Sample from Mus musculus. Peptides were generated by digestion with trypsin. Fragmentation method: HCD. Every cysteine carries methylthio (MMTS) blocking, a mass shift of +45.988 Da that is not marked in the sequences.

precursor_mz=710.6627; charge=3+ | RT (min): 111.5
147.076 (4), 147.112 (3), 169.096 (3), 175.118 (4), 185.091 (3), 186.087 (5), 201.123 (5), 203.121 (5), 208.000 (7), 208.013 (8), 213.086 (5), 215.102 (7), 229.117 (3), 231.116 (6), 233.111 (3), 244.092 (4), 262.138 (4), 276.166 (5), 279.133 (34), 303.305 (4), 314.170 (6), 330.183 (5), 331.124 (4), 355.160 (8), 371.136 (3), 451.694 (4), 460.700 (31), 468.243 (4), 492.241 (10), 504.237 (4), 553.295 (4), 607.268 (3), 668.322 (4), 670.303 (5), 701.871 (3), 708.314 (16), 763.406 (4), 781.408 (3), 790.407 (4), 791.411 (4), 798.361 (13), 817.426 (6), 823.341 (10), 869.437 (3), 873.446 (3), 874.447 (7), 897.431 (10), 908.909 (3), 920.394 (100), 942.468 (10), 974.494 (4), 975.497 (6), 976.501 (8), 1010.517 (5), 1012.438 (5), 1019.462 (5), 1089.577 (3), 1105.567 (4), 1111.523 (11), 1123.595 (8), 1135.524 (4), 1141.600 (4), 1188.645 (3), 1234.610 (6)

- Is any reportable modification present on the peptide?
  Negative.

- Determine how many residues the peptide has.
  It has 20 residues.

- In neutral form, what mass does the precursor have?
  Subtract 1.00728 from the m/z and multiply the result by 3: 2128.966 Da.

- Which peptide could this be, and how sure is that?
  - VDVPAADLSDQVPDTDSETR, probability 99%

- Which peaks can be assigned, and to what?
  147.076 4 ?
147.112 3 ?
169.096 3 internal PA
175.118 4 y1
185.091 3 internal PD-CO
186.087 5 ?
201.123 5 internal LS
203.121 5 ?
208.000 7 ?
208.013 8 ?
213.086 5 internal PD
215.102 7 b2
229.117 3 internal DL
231.116 6 ?
233.111 3 ?
244.092 4 internal DQ
262.138 4 ?
276.166 5 y2
279.133 34 ?
303.305 4 ?
314.170 6 b3
330.183 5 ?
331.124 4 internal SDQ
355.160 8 internal PAAD
371.136 3 ?
451.694 4 y8-H2O++
460.700 31 y8++
468.243 4 internal PAADL
492.241 10 y4
504.237 4 ?
553.295 4 b6
607.268 3 y5
668.322 4 b7
670.303 5 ?
701.871 3 ?
708.314 16 y6
763.406 4 ?
781.408 3 b8
790.407 4 ?
791.411 4 ?
798.361 13 ?
817.426 6 ?
823.341 10 y7
869.437 3 ?
873.446 3 ?
874.447 7 ?
897.431 10 ?
908.909 3 y17++
920.394 100 y8
942.468 10 ?
974.494 4 ?
975.497 6 ?
976.501 8 ?
1010.517 5 ?
1012.438 5 ?
1019.462 5 y9
1089.577 3 ?
1105.567 4 ?
1111.523 11 b11
1123.595 8 ?
1135.524 4 ?
1141.600 4 ?
1188.645 3 ?
1234.610 6 ?